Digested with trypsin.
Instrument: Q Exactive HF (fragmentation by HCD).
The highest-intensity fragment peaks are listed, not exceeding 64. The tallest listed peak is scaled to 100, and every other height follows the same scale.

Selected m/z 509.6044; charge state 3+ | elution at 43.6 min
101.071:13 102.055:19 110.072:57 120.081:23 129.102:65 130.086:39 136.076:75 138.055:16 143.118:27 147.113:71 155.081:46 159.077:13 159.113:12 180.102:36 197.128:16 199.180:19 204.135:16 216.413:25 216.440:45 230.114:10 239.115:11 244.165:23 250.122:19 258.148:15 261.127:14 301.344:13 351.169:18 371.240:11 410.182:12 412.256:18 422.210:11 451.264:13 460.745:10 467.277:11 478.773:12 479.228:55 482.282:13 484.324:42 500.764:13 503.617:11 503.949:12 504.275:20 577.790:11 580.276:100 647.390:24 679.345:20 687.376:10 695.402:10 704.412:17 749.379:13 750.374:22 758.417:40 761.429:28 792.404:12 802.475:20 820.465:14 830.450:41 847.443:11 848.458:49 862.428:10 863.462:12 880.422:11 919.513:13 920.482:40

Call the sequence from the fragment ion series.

The precursor at m/z 509.6044, charge 3+, has a neutral mass of 1525.791 Da.

y series, reading in from the C-terminus, initial value water plus a proton (19.018):
y1 147.113: +128.095 = K
y2 250.122: +103.009 = C
y3 351.169: +101.047 = T
y4 422.210: +71.041 = A
y5 479.228: +57.018 = G
y6 580.276: +101.048 = T
y7 679.345: +99.069 = V
y(n) 880.422: +201.077 = perhaps N + S (order unknown)
From the last y ion to the whole peptide (MH+): 646.38 = a stretch that the mass alone does not identify

The b ladder begins at 1.007 (a proton) and is read from the N-terminus:
b(n) 371.240: +370.233 = a stretch that the mass alone does not identify
b(n) 484.324: +113.084 = L/I
b(n) 647.390: +163.066 = Y
b(n) 704.412: +57.022 = G
b(n) 761.429: +57.017 = G
b(n) 848.458: +87.029 = S

Putting the steps together: [370.233 Da]LYGGSVTGATCK. This is not a full sequence. Read L as L or I.

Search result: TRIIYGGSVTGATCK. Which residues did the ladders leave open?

TRI weighs 370.233, for the gap of 370.233.
Total: 1525.792 Da calculated, 1525.791 Da from the precursor.

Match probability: 0.99
Fragment assignments: 129.102 y1-H2O, 130.086 y1-NH3, 136.076 Imm-Y, 147.113 y1, 159.077 internal TG, 230.114 internal TGA, 250.122 y2, 351.169 y3, 371.240 b3, 422.210 y4, 479.228 y5, 484.324 b4, 580.276 y6, 647.390 b5, 679.345 y7, 687.376 b6-NH3, 704.412 b6, 761.429 b7, 820.465 a8, 830.450 b8-H2O, 848.458 b8, 880.422 y10